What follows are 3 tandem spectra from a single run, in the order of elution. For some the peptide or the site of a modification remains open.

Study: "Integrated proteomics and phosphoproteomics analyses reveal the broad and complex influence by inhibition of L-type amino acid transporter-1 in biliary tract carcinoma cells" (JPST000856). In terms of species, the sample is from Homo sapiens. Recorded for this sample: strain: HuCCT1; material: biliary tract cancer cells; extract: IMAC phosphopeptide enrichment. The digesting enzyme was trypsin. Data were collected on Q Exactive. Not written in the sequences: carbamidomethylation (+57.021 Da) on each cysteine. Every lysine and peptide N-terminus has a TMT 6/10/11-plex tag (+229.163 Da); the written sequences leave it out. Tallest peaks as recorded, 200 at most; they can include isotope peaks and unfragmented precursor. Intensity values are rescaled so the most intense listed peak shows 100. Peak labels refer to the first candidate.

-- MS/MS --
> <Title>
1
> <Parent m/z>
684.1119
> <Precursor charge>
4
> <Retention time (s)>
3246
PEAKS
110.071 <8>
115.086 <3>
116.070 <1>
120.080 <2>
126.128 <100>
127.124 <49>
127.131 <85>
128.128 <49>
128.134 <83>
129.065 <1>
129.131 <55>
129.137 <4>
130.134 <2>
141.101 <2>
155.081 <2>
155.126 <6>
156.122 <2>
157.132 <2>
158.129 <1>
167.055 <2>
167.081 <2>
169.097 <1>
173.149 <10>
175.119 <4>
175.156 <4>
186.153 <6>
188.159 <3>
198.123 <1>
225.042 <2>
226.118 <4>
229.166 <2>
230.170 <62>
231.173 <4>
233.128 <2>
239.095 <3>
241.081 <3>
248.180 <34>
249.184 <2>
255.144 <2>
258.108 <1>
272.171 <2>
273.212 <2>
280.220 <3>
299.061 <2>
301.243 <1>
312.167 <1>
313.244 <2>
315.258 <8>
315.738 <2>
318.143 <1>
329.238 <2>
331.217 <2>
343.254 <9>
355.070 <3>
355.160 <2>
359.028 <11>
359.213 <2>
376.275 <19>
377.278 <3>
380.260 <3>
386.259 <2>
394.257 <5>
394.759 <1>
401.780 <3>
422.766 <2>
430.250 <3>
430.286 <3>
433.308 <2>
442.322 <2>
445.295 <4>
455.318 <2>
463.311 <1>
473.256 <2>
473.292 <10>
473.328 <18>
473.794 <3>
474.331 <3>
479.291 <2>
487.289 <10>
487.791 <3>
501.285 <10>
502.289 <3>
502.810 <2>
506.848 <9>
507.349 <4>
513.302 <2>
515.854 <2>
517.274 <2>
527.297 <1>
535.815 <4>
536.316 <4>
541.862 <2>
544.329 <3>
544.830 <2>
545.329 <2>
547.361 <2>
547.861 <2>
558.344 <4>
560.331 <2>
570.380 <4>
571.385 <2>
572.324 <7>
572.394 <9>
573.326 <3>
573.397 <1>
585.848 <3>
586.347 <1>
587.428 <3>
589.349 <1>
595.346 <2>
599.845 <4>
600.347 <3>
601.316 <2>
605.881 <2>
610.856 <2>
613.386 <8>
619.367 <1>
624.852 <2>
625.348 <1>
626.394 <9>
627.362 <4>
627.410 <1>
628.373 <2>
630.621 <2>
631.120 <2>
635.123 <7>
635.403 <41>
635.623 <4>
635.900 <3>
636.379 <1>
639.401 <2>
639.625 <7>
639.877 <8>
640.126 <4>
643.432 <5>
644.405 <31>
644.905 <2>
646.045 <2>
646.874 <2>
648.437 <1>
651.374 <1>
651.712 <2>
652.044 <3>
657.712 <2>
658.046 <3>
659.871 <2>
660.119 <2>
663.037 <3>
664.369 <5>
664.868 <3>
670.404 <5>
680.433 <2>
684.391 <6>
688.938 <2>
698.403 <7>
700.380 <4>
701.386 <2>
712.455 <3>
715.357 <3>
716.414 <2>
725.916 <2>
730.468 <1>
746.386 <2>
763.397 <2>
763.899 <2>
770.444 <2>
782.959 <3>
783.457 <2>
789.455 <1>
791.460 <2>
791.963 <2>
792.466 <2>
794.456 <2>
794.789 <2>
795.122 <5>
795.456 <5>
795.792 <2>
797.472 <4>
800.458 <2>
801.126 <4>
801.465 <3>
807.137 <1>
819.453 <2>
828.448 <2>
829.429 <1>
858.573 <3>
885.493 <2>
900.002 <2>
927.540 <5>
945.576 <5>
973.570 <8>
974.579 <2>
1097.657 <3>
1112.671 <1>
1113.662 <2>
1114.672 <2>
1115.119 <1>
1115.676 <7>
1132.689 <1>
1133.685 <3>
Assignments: y1 (376.275), b1 (587.428), b3++ (394.257), b4++ (422.766), b5 (973.570), b5++ (487.289), b6++ (535.815), b7++ (599.845), b8++ (664.369), y2-H3PO4 (445.295), y3-H3PO4++ (401.780), y5-H3PO4++ (506.848), b6-NH3++ (527.297), b10-H3PO4++ (763.397), a5 (945.576), whole tag (230.170), reporter ion (126.128), reporter ion (127.124), reporter ion (127.131), reporter ion (128.128), reporter ion (128.134), reporter ion (129.131), reporter ion (129.137), reporter ion (130.134), whole tag M+1 (231.173), y1 M+1 (377.278), b3++ M+1 (394.759), b5++ M+1 (487.791), y5-H3PO4++ M+1 (507.349), b6++ M+1 (536.316), b7++ M+1 (600.347), b8++ M+1 (664.868), b10-H3PO4++ M+1 (763.899), b5 M+1 (974.579)
Candidate: KAEGEPQEES(ph)PLKS(ph)K
Conf.: fairly high, 90%
Not ruled out: -
Error: -0.9 ppm | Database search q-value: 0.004 | Measured neutral mass: 2732.418 Da

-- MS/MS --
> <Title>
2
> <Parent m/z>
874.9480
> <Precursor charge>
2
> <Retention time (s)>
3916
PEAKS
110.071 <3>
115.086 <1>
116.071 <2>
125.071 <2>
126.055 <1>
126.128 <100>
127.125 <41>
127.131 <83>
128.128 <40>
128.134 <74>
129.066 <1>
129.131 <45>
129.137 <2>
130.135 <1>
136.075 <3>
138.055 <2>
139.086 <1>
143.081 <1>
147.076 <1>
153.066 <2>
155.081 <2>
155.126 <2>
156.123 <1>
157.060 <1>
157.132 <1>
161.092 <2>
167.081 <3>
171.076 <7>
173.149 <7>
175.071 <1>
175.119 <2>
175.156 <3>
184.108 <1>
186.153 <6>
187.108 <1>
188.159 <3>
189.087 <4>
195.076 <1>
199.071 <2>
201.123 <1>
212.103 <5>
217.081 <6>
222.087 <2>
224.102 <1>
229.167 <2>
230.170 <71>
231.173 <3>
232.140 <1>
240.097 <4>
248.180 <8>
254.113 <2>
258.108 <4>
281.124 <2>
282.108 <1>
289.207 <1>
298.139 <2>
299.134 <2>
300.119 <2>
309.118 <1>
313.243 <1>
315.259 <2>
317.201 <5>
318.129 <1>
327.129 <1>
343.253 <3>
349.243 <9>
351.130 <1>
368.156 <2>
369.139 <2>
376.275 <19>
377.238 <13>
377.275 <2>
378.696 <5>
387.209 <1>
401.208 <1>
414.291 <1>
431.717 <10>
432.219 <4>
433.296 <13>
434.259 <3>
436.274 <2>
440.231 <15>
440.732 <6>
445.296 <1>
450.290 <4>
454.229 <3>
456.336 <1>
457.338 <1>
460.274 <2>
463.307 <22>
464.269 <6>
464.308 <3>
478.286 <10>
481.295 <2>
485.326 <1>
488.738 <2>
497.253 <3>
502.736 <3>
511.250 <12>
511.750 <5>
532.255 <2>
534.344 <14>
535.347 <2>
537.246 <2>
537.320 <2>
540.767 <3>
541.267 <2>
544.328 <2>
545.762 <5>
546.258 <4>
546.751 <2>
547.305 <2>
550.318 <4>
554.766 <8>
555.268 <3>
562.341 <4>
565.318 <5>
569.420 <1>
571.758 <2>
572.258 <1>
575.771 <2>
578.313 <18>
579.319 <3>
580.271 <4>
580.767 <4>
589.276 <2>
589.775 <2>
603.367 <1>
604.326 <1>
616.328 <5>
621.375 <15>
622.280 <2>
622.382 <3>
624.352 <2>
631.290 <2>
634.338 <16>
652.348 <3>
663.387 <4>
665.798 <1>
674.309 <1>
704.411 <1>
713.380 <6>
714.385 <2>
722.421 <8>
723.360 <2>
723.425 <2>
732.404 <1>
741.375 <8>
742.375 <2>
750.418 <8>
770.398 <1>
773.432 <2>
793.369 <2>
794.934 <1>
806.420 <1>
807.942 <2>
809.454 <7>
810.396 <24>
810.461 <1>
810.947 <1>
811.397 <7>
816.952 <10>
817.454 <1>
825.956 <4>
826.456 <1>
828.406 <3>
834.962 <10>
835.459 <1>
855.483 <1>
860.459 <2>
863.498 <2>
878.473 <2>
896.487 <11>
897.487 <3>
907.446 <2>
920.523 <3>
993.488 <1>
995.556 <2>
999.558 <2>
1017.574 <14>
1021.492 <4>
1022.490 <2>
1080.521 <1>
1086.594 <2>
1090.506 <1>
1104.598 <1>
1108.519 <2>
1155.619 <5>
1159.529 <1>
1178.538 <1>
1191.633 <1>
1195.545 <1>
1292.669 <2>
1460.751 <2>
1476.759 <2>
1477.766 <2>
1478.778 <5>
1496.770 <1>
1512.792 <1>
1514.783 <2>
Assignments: y1 (376.275), y2 (433.296), b1 (317.201), b3 (544.328), b5 (810.396), b5-NH3 (793.369), a1 (289.207), p-H3PO4++ (825.956), imm Y (136.075), whole tag (230.170), reporter ion (126.128), reporter ion (127.125), reporter ion (127.131), reporter ion (128.128), reporter ion (128.134), reporter ion (129.131), reporter ion (129.137), reporter ion (130.135), whole tag M+1 (231.173), y1 M+1 (377.275), b5 M+1 (811.397), p-H3PO4++ M+1 (826.456)
Candidate: SNIS(ph)VYEVDGK
Conf.: very low, 20%
Not ruled out: PY(ph)SVGSDLSASK [very low, 10%]; another sequence or form [medium, 70%]
The fragments do not clearly separate these candidates.
Measured neutral mass: 1747.881 Da

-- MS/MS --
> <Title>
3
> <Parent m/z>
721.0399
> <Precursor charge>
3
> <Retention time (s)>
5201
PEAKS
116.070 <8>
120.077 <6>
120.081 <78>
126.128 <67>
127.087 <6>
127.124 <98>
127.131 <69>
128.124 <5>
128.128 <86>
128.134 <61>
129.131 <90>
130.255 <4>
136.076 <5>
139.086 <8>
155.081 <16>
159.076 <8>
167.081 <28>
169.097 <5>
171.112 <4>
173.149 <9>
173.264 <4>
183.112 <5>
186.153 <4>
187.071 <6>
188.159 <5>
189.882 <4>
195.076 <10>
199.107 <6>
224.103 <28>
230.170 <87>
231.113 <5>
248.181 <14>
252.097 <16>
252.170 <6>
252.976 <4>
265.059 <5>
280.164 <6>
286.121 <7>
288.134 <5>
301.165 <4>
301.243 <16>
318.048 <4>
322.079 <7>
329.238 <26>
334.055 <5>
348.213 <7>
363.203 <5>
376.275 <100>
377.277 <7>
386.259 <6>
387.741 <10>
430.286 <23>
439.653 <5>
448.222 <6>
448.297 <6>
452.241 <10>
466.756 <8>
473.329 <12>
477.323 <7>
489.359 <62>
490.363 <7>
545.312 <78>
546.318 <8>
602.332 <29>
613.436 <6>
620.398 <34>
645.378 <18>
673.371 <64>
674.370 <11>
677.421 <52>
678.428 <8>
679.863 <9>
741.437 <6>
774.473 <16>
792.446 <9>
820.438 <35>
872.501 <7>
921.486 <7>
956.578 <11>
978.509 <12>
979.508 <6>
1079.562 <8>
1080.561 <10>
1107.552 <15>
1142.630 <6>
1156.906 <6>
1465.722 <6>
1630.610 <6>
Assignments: none made
Candidate: no reliable match
Measured neutral mass: 2160.098 Da